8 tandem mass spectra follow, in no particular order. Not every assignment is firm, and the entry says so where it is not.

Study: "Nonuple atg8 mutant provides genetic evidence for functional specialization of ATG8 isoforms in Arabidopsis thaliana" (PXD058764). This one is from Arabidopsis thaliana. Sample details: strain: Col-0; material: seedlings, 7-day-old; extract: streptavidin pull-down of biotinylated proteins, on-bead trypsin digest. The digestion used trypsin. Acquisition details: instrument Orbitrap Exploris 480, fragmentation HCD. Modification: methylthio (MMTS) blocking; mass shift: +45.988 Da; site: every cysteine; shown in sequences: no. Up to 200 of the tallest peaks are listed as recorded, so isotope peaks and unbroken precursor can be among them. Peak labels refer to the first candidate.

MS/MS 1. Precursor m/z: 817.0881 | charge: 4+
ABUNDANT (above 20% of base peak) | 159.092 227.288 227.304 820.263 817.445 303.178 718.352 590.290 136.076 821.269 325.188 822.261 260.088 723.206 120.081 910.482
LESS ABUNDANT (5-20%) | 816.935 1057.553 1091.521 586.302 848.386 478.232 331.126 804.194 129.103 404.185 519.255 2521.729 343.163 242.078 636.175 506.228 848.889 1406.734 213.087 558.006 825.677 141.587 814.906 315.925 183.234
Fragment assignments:
* 159.092 = imm. W
* 820.263 = y6
* 136.076 = imm. Y
* 821.269 = y6 M+1
* 260.088 = b3
* 723.206 = y5
* 120.081 = imm. F
* 478.232 = internal-TQFT
* 331.126 = b4
* 242.078 = b3-H2O
* 636.175 = y4
Best match: GSDAPTQFTIHGLWPDYNDGSWPSCCYR
Posterior probability: 0.60

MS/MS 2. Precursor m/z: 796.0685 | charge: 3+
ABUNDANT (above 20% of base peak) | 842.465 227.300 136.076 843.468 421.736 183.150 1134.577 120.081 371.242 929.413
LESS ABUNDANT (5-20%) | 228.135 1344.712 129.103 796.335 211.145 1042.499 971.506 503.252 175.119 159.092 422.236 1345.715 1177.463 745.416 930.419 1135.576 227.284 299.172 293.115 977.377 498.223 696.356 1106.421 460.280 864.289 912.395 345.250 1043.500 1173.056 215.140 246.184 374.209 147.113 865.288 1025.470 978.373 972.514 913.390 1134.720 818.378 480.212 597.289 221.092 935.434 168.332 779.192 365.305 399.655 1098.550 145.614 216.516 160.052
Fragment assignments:
* 842.465 = y8
* 136.076 = imm. Y
* 843.468 = y8 M+1
* 421.736 = y8++
* 183.150 = internal-LP-CO
* 1134.577 = y10
* 929.413 = b8
* 228.135 = b2
* 1344.712 = y12
* 129.103 = y1-H2O
* 211.145 = internal-LP
* 1042.499 = b9
* 971.506 = y9
* 503.252 = internal-PIYE
* 159.092 = imm. W
* 422.236 = y8++ M+1
* 1345.715 = y12 M+1
* 745.416 = y7
* 930.419 = b8 M+1
* 1135.576 = y10 M+1
* 299.172 = b3
* 293.115 = internal-YE
* 498.223 = internal-PGLDD
* 460.280 = y4
* 912.395 = b8-NH3
* 345.250 = y3
* 1043.500 = b9 M+1
* 246.184 = y2
* 374.209 = internal-PIY
* 147.113 = y1
* 1025.470 = b9-NH3
* 972.514 = y9 M+1
* 913.390 = b8-NH3 M+1
* 597.289 = internal-PGLDDV
Best match: INAWNSDQLPIYEPGLDDVVK
Posterior probability: 0.99
Calculated mass: 2385.1852 Da | Precursor error: -0.7 ppm | Protein match: UDP-glucose 6-dehydrogenase 3 (UGD3, Q9LF33)

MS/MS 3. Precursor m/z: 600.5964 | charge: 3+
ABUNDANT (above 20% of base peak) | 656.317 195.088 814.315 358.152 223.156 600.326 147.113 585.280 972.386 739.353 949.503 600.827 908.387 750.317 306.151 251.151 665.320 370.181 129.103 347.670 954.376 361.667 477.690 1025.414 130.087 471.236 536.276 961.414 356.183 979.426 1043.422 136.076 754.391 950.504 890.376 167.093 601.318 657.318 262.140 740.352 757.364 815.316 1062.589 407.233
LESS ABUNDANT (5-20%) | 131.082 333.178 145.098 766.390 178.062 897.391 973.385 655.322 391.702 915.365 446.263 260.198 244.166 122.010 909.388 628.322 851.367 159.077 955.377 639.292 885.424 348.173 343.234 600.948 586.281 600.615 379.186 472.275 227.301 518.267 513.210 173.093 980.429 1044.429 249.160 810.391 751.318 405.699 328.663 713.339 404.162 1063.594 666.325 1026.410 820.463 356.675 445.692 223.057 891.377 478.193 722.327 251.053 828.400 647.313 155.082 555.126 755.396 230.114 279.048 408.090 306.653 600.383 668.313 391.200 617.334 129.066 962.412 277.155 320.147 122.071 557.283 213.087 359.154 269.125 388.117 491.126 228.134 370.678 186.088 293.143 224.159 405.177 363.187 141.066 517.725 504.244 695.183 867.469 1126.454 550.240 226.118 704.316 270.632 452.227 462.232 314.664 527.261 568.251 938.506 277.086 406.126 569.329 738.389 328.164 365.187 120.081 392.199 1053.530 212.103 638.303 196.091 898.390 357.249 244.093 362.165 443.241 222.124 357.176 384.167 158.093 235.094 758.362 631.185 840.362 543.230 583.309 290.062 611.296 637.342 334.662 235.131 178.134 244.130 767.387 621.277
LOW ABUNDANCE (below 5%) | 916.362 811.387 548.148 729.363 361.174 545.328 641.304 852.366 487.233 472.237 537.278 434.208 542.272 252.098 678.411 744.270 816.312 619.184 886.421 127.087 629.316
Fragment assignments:
* 656.317 = b6
* 195.088 = b2
* 814.315 = y6
* 358.152 = b3
* 147.113 = y1
* 585.280 = b5
* 972.386 = y8
* 739.353 = b7-H2O
* 908.387 = y8-CH4SO
* 750.317 = y6-CH4SO
* 665.320 = y5
* 370.181 = b7-H2O++
* 129.103 = y1-H2O
* 954.376 = y8-H2O
* 477.690 = y8-H2O++
* 1025.414 = y9-H2O
* 130.087 = y1-NH3
* 471.236 = b4
* 536.276 = y4
* 979.426 = y9-CH4SO
* 1043.422 = y9
* 136.076 = imm. Y
* 167.093 = a2
* 601.318 = y5-CH4SO
* 657.318 = b6 M+1
* 740.352 = b7-H2O M+1
* 757.364 = b7
* 815.316 = y6 M+1
* 407.233 = y3
* 131.082 = internal-GT-CO
* 145.098 = internal-AT-CO
* 973.385 = y8 M+1
* 915.365 = y7
* 260.198 = y2
* 909.388 = y8-CH4SO M+1
* 628.322 = a6
* 851.367 = y7-CH4SO
* 159.077 = internal-GT
* 955.377 = y8-H2O M+1
* 639.292 = b6-NH3
* 885.424 = b9
* 343.234 = y3-CH4SO
* 586.281 = b5 M+1
* 379.186 = b7++
* 472.275 = y4-CH4SO
* 518.267 = y4-H2O
* 513.210 = y9-H2O++
* 173.093 = internal-AT
* 980.429 = y9-CH4SO M+1
* 1044.429 = y9 M+1
* 249.160 = internal-YL-CO
* 810.391 = b8-H2O
* 751.318 = y6-CH4SO M+1
* 405.699 = b8-H2O++
* 328.663 = b6++
* 666.325 = y5 M+1
* 1026.410 = y9-H2O M+1
* 223.057 = internal-TC-CO
* 478.193 = y8-H2O++ M+1
* 251.053 = internal-TC
* 828.400 = b8
* 647.313 = y5-H2O
* 155.082 = internal-AT-H2O
* 555.126 = internal-CEEM(ox)
* 230.114 = internal-TAG
* 279.048 = internal-CE
* 408.090 = internal-CEE
* 391.200 = internal-YLN
* 129.066 = internal-AG
* 277.155 = internal-YL
* 320.147 = b6-NH3++
* 557.283 = a5
* 359.154 = b3 M+1
* 388.117 = internal-EEM(ox)-H2O
* 228.134 = internal-LN
* 186.088 = internal-NA
* 293.143 = b5++
* 141.066 = internal-GT-H2O
* 1126.454 = y10-H2O
* 226.118 = internal-ATA-H2O
* 462.232 = internal-YLNA
* 568.251 = b5-NH3
* 277.086 = internal-EM(ox)
* 406.126 = internal-EEM(ox)
* 212.103 = internal-TAG-H2O
* 638.303 = b6-H2O
* 196.091 = b2 M+1
* 443.241 = a4
* 158.093 = internal-NA-CO
* 758.362 = b7 M+1
* 244.130 = internal-ATA
* 916.362 = y7 M+1
* 811.387 = b8-H2O M+1
* 852.366 = y7-CH4SO M+1
* 472.237 = b4 M+1
* 537.278 = y4 M+1
* 434.208 = b9-H2O++
* 816.312 = y6 M+2
* 886.421 = b9 M+1
Best match: GHYLNATAGTCEEM(ox)IK
Posterior probability: 0.50
Other possibilities: GHYLNATAGTCEEM(ox)LK (0.50)
Leucine and isoleucine cannot be told apart here.

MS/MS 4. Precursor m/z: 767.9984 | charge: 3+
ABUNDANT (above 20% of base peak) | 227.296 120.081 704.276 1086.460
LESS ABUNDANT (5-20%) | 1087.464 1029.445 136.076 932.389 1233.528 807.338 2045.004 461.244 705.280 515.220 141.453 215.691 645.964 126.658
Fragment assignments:
* 120.081 = imm. F
* 704.276 = y6
* 1086.460 = y10
* 1087.464 = y10 M+1
* 1029.445 = y9
* 136.076 = imm. Y
* 932.389 = y8
* 1233.528 = y11
* 807.338 = b8-H2O
* 461.244 = internal-PYSI
* 705.280 = y6 M+1
* 515.220 = y9++
Best match: FGGDTPYSIMFGPDICGYSTK
Posterior probability: 0.90
Calculated mass: 2300.9792 Da | Precursor error: -2.5 ppm

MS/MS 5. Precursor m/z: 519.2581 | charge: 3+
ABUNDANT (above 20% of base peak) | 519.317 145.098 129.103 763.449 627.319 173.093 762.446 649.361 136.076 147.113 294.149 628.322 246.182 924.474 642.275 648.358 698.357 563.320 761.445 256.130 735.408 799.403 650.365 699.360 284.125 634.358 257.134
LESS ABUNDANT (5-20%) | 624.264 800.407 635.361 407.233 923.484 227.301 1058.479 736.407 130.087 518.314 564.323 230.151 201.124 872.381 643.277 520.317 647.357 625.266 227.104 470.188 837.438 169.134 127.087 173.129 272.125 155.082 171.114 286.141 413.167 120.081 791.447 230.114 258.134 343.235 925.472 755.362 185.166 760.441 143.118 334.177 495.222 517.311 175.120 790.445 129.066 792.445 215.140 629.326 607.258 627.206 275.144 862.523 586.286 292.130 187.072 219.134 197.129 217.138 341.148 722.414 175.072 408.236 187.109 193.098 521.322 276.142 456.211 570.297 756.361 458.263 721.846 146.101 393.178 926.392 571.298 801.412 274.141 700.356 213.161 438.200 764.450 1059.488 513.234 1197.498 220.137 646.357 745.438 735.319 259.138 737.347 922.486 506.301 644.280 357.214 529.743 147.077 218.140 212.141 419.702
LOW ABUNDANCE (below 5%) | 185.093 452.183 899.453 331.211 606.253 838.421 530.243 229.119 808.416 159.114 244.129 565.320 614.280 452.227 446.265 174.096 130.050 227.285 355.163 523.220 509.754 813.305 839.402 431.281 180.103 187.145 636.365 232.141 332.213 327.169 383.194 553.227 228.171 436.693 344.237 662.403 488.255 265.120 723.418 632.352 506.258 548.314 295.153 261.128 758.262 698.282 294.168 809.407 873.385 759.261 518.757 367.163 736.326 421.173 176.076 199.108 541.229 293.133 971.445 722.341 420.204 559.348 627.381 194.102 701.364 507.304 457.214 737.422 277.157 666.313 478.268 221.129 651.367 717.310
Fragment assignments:
* 129.103 = y1-H2O
* 147.113 = y1
* 246.182 = y2
* 1058.479 = y9
* 130.087 = y1-NH3
* 872.381 = y7
* 171.114 = b2
* 286.141 = b3
* 143.118 = a2
* 607.258 = y5
* 586.286 = y10++
* 458.263 = y4
* 721.846 = y13++
* 1059.488 = y9 M+1
* 735.319 = y6
* 529.743 = y9++
* 530.243 = y9++ M+1
* 228.171 = y2-H2O
* 436.693 = y7++
* 873.385 = y7 M+1
* 736.326 = y6 M+1
* 971.445 = y8
* 722.341 = y13++ M+1
* 717.310 = y6-H2O
Best match: LGDVISVHQCPDVK
Posterior probability: 0.90
Calculated mass: 1554.7534 Da | Precursor error: -0.6 ppm

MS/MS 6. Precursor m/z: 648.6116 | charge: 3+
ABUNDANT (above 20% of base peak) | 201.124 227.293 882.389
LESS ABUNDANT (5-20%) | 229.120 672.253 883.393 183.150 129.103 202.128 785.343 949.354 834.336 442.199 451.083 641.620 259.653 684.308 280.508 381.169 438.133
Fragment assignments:
* 201.124 = a2
* 882.389 = y8
* 229.120 = b2
* 672.253 = y6
* 883.393 = y8 M+1
* 129.103 = y1-H2O
* 202.128 = a2 M+1
* 785.343 = y7
* 949.354 = b8
Best match: DLSLCHSM(ox)IPLGSCTMK
Posterior probability: 0.90
Calculated mass: 1942.8153 Da | Precursor error: -1.2 ppm

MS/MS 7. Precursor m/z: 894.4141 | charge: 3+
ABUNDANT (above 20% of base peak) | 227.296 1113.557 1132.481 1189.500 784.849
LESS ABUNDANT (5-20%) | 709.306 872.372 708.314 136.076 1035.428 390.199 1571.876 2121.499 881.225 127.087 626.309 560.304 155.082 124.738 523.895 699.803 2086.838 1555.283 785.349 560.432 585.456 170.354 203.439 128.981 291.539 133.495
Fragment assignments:
* 1113.557 = b10
* 1132.481 = y10
* 1189.500 = y11
* 784.849 = y15++
* 709.306 = y7
* 872.372 = y8
* 136.076 = imm. Y
* 1035.428 = y9
* 390.199 = y4
* 626.309 = b5
* 560.304 = y6
* 785.349 = y15++ M+1
Best match: WPVGWPIGGYPGPQGPYYCGIGADK
Posterior probability: 0.90
Calculated mass: 2680.2243 Da | Precursor error: -1.4 ppm

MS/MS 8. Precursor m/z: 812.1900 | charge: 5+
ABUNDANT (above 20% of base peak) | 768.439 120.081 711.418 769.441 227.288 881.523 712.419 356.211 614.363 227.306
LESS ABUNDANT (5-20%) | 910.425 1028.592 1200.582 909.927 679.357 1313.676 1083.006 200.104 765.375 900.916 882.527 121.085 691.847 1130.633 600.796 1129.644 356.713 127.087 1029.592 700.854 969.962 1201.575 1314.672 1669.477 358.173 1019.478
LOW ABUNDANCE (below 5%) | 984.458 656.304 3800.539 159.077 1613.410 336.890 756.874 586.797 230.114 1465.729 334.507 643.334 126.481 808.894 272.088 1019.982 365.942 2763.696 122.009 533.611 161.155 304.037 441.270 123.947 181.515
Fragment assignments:
* 768.439 = y8
* 120.081 = imm. F
* 711.418 = y7
* 769.441 = y8 M+1
* 881.523 = y9
* 712.419 = y7 M+1
* 356.211 = y7++
* 614.363 = y6
* 910.425 = b18++ M+1
* 1028.592 = y10
* 1200.582 = b12
* 909.927 = b18++
* 679.357 = b7
* 1313.676 = b13
* 1083.006 = b21++
* 200.104 = internal-AQ
* 765.375 = b15++
* 900.916 = b18-H2O++
* 882.527 = y9 M+1
* 121.085 = imm. F M+1
* 691.847 = b14-H2O++
* 600.796 = b12++
* 1129.644 = y11
* 356.713 = y7++ M+1
* 1029.592 = y10 M+1
* 700.854 = b14++
* 1201.575 = b12 M+1
* 1314.672 = b13 M+1
* 358.173 = b4
* 159.077 = b2
* 230.114 = b3
* 808.894 = b16++
* 441.270 = y9++
Best match: TGAQAIHPGYGFLSESSDFAQLCEDSGLTFIGPPASAIR
Posterior probability: 0.90
Calculated mass: 4055.9034 Da | Precursor error: +2.5 ppm